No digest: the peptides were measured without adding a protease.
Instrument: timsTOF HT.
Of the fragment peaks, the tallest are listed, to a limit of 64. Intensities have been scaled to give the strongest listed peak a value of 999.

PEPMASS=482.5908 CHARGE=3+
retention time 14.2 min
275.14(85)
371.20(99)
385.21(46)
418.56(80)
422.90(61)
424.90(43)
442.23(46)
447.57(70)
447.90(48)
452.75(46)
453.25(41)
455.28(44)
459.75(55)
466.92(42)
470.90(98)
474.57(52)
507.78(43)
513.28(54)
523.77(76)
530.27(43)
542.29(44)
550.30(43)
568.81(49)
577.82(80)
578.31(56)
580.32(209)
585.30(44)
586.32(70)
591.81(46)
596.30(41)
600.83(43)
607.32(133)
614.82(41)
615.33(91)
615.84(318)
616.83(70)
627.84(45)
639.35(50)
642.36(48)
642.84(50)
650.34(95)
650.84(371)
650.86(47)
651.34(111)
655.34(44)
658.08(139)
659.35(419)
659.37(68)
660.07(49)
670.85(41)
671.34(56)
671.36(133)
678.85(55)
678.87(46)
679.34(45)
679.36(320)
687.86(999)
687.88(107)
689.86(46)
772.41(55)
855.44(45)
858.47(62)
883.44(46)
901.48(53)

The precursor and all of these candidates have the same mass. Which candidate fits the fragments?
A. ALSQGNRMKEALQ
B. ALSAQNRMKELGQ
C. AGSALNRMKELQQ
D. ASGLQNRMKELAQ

Select C (AGSALNRMKELQQ).

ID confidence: 0.99
Peak annotations: y12 2+ (687.86), y11 2+ (659.35), y11-NH3 2+ (650.84), y12-NH3 2+ (679.36), y10 2+ (615.84), y9 2+ (580.32), y10-NH3 2+ (607.32), y3-NH3 (371.20), b12 2+ (650.34), y2 (275.14), y8 2+ (523.77), b11 2+ (586.32), y12-H2O 2+ (678.85), int. ALNR (455.28)